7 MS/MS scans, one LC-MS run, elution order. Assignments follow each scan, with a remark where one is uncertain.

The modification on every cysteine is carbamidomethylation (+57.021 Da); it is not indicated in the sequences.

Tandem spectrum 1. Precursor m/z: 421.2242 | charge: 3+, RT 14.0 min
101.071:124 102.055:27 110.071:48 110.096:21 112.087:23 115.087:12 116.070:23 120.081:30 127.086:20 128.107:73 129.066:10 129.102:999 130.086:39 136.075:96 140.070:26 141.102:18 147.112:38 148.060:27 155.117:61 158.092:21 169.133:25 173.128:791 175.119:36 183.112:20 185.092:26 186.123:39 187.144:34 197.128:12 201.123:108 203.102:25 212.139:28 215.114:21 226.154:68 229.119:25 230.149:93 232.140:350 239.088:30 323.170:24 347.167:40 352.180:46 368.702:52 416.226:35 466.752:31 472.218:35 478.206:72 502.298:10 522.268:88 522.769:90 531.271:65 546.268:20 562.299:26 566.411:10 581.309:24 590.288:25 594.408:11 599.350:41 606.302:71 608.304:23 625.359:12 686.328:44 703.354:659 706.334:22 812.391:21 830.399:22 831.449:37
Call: TVETKPKMDGR, probability 0.99
Mass error: +0.9 ppm
Bond coverage: 9 of 10
Taxon: Bacillus subtilis
Annotation:
  175.119 y1
  232.140 y2
  347.167 y3
  478.206 y4
  606.302 y5
  703.354 y6
  352.180 y6(2+)
  831.449 y7
  416.226 y7(2+)
  466.752 y8(2+)
  531.271 y9(2+)
  201.123 b2
  158.092 y1-NH3
  215.114 y2-NH3
  686.328 y6-NH3
  522.268 y9-H2O(2+)
  183.112 b2-H2O
  173.128 a2
  212.139 internal TK-H2O
  226.154 internal KP
  229.119 internal VE
  230.149 internal TK
  472.218 internal PKMD
  102.055 immonium E
  112.087 immonium R-NH3
  522.769 y9-H2O(2+)+i

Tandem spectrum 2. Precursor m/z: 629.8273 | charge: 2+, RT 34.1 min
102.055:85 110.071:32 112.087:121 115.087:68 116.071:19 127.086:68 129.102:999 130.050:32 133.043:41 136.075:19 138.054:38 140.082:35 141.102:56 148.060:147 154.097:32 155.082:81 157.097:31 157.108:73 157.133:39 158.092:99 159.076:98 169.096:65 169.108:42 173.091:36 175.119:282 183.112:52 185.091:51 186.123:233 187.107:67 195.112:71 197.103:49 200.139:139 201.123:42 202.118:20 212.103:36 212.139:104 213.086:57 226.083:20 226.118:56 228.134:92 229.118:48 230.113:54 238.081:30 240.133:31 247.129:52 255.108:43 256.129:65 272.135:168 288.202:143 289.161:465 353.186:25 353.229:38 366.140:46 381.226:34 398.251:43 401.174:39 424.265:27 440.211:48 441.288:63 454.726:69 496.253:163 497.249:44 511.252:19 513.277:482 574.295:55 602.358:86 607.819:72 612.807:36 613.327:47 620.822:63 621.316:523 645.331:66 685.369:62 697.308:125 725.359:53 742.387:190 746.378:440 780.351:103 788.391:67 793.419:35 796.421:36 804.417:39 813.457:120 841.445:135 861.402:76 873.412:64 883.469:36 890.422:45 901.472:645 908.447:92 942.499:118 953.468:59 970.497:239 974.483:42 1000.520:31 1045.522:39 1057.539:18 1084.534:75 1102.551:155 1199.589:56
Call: RGALDTAGVENR, probability 0.99
Mass error: -2.0 ppm
Bond coverage: 11 of 11
Taxon: Bacillus subtilis
Annotation:
  175.119 y1
  289.161 y2
  574.295 y5
  645.331 y6
  746.378 y7
  861.402 y8
  974.483 y9
  1045.522 y10
  1102.551 y11
  398.251 b4
  513.277 b5
  685.369 b7
  742.387 b8
  841.445 b9
  970.497 b10
  1084.534 b11
  157.108 y1-H2O
  158.092 y1-NH3
  272.135 y2-NH3
  401.174 y3-NH3
  197.103 b2-NH3
  381.226 b4-NH3
  496.253 b5-NH3
  725.359 b8-NH3
  953.468 b10-NH3
  813.457 a9
  942.499 a10
  620.822 prec-H2O(2+)
  621.316 prec-NH3(2+)
  129.102 internal GV-CO
  155.082 internal TA-H2O
  157.097 internal GV
  173.091 internal TA
  201.123 internal LD-CO
  212.103 internal TAG-H2O
  228.134 internal AGV
  229.118 internal LD
  230.113 internal TAG
  102.055 immonium E
  112.087 immonium R-NH3

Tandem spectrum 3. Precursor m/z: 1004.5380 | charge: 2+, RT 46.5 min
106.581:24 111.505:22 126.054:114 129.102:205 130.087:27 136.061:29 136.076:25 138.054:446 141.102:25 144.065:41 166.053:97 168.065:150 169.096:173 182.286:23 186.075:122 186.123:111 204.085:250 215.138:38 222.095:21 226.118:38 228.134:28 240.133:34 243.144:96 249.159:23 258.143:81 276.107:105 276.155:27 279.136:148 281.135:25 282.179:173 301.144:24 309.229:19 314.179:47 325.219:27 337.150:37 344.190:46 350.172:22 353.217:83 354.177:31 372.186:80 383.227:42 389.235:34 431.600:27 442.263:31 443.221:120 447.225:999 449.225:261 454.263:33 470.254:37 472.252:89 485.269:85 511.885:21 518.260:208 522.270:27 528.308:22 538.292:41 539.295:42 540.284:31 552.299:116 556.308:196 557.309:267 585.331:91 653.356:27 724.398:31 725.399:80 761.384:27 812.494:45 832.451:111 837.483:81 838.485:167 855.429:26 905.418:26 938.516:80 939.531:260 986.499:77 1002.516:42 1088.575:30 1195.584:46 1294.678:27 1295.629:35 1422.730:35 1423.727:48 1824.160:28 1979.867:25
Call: TGGKQIKVEEGQTVYIEK at M+1, probability 0.65; or TGGKQIKVEEGQ[+0.9840]TVYIEK, probability 0.15
Annotation for the first candidate:
  276.155 y2
  389.235 y3
  552.299 y4
  1195.584 y10
  1294.678 y11
  1422.730 y12
  832.451 y14(2+)
  344.190 b4
  472.252 b5
  585.331 b6
  812.494 b8
  129.102 y1-H2O
  130.087 y1-NH3
  258.143 y2-H2O
  136.076 immonium Y
  1423.727 y12+i

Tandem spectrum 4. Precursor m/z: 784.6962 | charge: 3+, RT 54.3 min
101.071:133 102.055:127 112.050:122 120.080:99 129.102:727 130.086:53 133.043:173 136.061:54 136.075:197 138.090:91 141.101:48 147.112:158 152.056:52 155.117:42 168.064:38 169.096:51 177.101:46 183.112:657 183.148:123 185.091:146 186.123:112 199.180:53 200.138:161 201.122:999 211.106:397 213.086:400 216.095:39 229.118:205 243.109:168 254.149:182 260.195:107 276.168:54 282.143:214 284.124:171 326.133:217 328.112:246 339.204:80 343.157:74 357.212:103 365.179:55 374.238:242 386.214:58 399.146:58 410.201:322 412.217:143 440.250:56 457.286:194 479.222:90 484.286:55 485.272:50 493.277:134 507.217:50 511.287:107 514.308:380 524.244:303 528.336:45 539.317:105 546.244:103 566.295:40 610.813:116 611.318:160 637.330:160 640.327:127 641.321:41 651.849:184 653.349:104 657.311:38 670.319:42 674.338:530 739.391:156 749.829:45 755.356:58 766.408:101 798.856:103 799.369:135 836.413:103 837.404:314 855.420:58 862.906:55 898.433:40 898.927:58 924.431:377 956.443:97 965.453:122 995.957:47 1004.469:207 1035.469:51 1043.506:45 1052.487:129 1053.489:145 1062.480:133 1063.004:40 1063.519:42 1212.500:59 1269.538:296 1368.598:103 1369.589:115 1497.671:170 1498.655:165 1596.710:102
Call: EVDPDAKVEVGCQSYCGPGRK at M+1, probability 0.99
Bond coverage: 14 of 20
Taxon: Bacillus subtilis
Annotation:
  147.112 y1
  457.286 y4
  514.308 y5
  674.338 y6
  837.404 y7
  924.431 y8
  1052.487 y9
  1269.538 y11
  1368.598 y12
  1596.710 y14
  798.856 y14(2+)
  862.906 y15(2+)
  898.433 y16(2+)
  1004.469 y18(2+)
  229.118 b2
  755.356 b7
  129.102 y1-H2O
  130.086 y1-NH3
  657.311 y6-NH3
  1035.469 y9-NH3
  995.957 y18-NH3(2+)
  211.106 b2-H2O
  326.133 b3-H2O
  836.413 b8-H2O
  965.453 b9-H2O
  102.055 a1
  201.122 a2
  284.124 internal PDA
  328.112 internal DPD
  339.204 internal KVE-H2O
  357.212 internal KVE
  399.146 internal DPDA
  412.217 internal PDAK
  511.287 internal PDAKV
  640.327 internal PDAKVE
  101.071 immonium Q
  133.043 immonium C(cam)
  136.075 immonium Y
  898.927 y16(2+)+i
  1053.489 y9+i
  1369.589 y12+i

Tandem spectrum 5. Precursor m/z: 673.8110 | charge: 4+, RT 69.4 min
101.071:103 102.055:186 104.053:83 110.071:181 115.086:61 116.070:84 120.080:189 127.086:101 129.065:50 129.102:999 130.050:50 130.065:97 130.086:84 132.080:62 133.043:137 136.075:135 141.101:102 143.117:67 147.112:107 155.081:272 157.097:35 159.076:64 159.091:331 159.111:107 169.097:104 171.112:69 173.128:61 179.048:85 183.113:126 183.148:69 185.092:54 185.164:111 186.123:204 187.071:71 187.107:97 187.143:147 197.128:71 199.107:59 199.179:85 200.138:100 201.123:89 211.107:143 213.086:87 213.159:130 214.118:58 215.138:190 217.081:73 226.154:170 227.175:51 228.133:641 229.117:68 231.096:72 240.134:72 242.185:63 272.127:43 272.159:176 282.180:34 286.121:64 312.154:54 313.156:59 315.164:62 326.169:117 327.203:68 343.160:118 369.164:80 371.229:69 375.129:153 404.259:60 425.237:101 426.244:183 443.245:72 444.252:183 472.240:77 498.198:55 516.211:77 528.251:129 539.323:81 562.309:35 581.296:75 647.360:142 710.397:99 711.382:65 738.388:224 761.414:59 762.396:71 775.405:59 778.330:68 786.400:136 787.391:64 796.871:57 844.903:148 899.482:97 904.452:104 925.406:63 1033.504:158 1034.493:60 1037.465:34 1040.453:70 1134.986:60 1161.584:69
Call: LNVPGMTECPSCGEMKLSHRVCK at M+2, probability 0.70; or LN[+0.9840]VPGMTECPSCGEMKLSHRVCK at M+1, probability 0.15
Taxon: Bacillus subtilis
Annotation for the first candidate:
  147.112 y1
  562.309 y4
  786.400 y6
  899.482 y7
  844.903 y14(2+)
  228.133 b2
  327.203 b3
  129.102 y1-H2O
  130.086 y1-NH3
  211.107 b2-NH3
  200.138 a2
  102.055 immonium E
  104.053 immonium M
  110.071 immonium H
  133.043 immonium C(cam)

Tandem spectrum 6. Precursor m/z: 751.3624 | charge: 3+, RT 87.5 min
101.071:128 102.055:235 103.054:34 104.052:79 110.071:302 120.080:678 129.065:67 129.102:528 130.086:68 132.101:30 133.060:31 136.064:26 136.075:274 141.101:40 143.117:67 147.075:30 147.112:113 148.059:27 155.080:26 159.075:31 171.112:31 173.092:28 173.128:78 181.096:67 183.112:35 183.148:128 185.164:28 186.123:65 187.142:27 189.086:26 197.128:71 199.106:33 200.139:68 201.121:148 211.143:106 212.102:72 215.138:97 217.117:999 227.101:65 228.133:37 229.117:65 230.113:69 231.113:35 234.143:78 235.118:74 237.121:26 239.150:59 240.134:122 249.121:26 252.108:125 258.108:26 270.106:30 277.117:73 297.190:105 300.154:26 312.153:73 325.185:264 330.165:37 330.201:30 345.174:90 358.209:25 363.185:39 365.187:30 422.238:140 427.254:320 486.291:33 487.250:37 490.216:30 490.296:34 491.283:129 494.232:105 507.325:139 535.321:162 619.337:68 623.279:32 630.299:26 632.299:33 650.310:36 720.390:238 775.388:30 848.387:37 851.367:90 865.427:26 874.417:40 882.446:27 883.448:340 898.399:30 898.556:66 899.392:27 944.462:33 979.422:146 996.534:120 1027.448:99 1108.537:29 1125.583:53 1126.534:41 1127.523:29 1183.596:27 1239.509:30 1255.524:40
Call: MPHNLEEQFEIYTQKESK at M+1, probability 0.99
Bond coverage: 11 of 17
Taxon: Bacillus subtilis
Annotation:
  147.112 y1
  234.143 y2
  363.185 y3
  491.283 y4
  619.337 y5
  720.390 y6
  883.448 y7
  996.534 y8
  1125.583 y9
  851.367 b7
  979.422 b8
  490.216 b8(2+)
  1255.524 b10
  129.102 y1-H2O
  130.086 y1-NH3
  217.117 y2-NH3
  345.174 y3-H2O
  173.092 y3-H2O(2+)
  865.427 y7-H2O
  1108.537 y9-NH3
  200.139 internal NL-CO
  212.102 internal TQ-H2O
  228.133 internal NL
  230.113 internal TQ
  235.118 internal PH
  249.121 internal FE-CO
  252.108 internal HN
  258.108 internal EQ
  277.117 internal FE
  358.209 internal TQK
  487.250 internal TQKE
  494.232 internal HNLE
  101.071 immonium Q
  102.055 immonium E
  104.052 immonium M
  110.071 immonium H
  120.080 immonium F
  136.075 immonium Y

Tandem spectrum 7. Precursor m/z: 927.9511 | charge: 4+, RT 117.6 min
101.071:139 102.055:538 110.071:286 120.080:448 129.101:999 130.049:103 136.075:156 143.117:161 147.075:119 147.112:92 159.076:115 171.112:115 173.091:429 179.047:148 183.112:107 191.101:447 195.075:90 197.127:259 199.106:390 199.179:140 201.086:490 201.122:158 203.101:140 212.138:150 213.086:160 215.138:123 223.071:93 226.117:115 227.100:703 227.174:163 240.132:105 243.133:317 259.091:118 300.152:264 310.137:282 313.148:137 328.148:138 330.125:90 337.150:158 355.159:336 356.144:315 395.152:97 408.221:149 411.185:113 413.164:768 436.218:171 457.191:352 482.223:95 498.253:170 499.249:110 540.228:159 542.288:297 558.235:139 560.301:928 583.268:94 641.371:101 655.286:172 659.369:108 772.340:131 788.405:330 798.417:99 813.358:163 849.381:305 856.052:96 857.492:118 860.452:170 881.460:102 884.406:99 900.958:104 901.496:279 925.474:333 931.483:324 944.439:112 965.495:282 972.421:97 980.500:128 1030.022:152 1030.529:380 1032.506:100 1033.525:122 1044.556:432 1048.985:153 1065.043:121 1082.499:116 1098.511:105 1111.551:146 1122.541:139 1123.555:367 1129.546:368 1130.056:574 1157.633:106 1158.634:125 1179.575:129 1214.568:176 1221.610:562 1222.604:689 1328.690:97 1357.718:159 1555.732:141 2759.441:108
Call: LLTSKMADAILEAKQGEEEAEVAEETAPETETTTA at M+2, probability 0.80; or LLTSKMADAILEAKQ[+0.9840]GEEEAEVAEETAPETETTTA at M+1, probability 0.05
Taxon: Bacillus subtilis
Annotation for the first candidate:
  191.101 y2
  849.381 y8
  227.174 b2
  860.452 b8
  931.483 b9
  1044.556 b10
  1157.633 b11
  1357.718 b13
  1065.043 b20(2+)
  1129.546 b21(2+)
  173.091 y2-H2O
  199.179 a2
  101.071 immonium Q
  102.055 immonium E
  1130.056 b21(2+)+i
  1158.634 b11+i

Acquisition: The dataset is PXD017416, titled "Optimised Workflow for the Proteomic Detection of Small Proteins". The sample derives from Bacillus subtilis subsp. subtilis str. 168. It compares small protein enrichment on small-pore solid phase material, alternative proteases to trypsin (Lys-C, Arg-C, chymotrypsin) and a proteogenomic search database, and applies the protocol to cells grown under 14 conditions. The sample: strain: 168 trp+; material: cells (intracellular proteins); extract: Lys-C digest; method: Q Exactive, HCD. The protease used was trypsin. MS2 fragmentation method: HCD.